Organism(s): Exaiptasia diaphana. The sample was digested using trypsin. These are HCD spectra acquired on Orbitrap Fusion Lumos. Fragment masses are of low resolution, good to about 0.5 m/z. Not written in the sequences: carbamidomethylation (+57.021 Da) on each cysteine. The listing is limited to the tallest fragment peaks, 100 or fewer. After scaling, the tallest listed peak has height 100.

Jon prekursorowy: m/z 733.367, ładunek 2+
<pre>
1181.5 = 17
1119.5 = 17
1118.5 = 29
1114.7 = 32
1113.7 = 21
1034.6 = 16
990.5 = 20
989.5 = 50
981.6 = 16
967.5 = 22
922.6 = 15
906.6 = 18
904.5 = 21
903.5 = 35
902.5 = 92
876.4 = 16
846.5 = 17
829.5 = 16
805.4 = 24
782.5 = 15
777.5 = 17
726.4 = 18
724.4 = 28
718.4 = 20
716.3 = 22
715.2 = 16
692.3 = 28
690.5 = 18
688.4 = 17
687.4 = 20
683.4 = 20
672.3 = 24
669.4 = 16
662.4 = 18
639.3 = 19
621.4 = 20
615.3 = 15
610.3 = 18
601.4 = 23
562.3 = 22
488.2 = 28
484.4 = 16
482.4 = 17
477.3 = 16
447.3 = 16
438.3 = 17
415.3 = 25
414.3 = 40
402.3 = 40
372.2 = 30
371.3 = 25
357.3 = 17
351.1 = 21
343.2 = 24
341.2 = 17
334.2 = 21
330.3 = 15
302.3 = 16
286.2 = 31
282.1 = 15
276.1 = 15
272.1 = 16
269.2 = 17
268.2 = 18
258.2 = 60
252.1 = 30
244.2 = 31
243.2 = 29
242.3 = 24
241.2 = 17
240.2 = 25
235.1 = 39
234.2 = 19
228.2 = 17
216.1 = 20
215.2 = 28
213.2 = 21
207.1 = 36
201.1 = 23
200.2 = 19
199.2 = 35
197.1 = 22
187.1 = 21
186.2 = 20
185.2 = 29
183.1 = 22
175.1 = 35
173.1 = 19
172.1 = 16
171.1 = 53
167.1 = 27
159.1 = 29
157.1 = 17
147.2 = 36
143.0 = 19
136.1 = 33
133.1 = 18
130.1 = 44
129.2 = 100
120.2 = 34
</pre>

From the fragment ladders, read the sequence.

Precursor at m/z 733.367 and 2+, hence neutral mass 1464.719 Da.

y series (read from the C-terminus; start 19.018, water plus a proton):
y1 175.1: +156.1 = R
y(n) 447.3: +272.2 = an unresolved gap
y(n) 621.4: +174.1 = a mass that would fit S + S
y(n) 692.3: +70.9 = A
y(n) 805.4: +113.1 = L/I
y(n) 902.5: +97.1 = P
y(n) 989.5: +87.0 = S
y(n) 1118.5: +129.0 = E
Taking the last y ion from MH+ leaves 347.2 = an unresolved gap

We read the b series from the N-terminus, starting from a proton (1.007):
b2 235.1: +234.1 = maybe A + Y, or F + S, or H + P, or M(+15.99) + S; order not shown
b4 477.3: +242.2 = maybe E + L/I, or K/Q + N; order not shown

Given the precursor mass, the b ion at 235.1 and the y ion at 1118.5 break bonds that are 113.1 apart: L/I

Combined: [234.1]LESPLA[174.1][272.2]R. These steps give only the mass of each gap. Each L may be isoleucine.

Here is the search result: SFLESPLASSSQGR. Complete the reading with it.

234.1 = SF (calculated 234.100)
174.1 = SS (calculated 174.064)
272.2 = SQG (calculated 272.112)
Whole peptide: calculated 1464.721 Da, measured 1464.719.

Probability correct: 0.99
Assignments:
  120.2 imm F
  175.1 y1
  207.1 a2
  215.2 y2-NH3
  235.1 b2
  330.3 b3-H2O
  343.2 y3-NH3
  447.3 y4
  477.3 b4
  621.4 y6
  692.3 y7
  724.4 parent-H2O++
  805.4 y8
  902.5 y9
  903.5 y9 iso1
  989.5 y10
  990.5 y10 iso1
  1118.5 y11
  1119.5 y11 iso1